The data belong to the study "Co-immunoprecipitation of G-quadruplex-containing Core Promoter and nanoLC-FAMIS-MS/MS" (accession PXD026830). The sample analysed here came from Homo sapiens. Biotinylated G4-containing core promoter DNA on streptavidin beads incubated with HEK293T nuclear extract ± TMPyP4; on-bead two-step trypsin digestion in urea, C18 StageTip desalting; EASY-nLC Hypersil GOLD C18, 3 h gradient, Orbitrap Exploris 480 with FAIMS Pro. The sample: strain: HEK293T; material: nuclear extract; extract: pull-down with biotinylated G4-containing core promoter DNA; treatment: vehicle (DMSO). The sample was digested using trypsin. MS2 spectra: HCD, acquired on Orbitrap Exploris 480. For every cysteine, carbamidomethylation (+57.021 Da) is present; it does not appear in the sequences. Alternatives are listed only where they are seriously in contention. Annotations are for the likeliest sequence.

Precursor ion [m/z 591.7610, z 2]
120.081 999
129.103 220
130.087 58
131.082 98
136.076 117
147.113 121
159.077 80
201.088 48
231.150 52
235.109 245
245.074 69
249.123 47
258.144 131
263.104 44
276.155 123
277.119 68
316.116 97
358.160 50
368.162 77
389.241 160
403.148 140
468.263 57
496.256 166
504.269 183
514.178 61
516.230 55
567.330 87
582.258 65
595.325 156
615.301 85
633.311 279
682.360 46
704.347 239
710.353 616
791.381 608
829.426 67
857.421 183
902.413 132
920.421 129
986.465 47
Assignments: 120.081 (F immonium); 129.103 (y1-H2O+); 130.087 (y1-NH3+); 131.082 (int SA-CO); 147.113 (y1+); 159.077 (int SA); 201.088 (int AE); 235.109 (a2+); 249.123 (int FE-CO); 258.144 (y2-H2O+); 263.104 (b2+); 276.155 (y2+); 277.119 (int FE); 316.116 (int AED); 358.160 (int EDL); 389.241 (y3+); 403.148 (int SAED); 504.269 (y4+); 615.301 (y5-H2O+); 633.311 (y5+); 704.347 (y6+); 791.381 (y7+); 902.413 (y8-H2O+); 920.421 (y8+)
Best match: DFESAEDLEK (secure)
Modifications: none | Molecular formula: C50H75N11O22 | Calculated monoisotopic mass: 1181.5088 Da | Explained intensity: 70% | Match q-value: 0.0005 | Organism: Homo sapiens | Measured neutral mass: 1181.507 Da | Specificity: one end was not made by the enzyme | Residues whose order the peaks leave open: D1-F2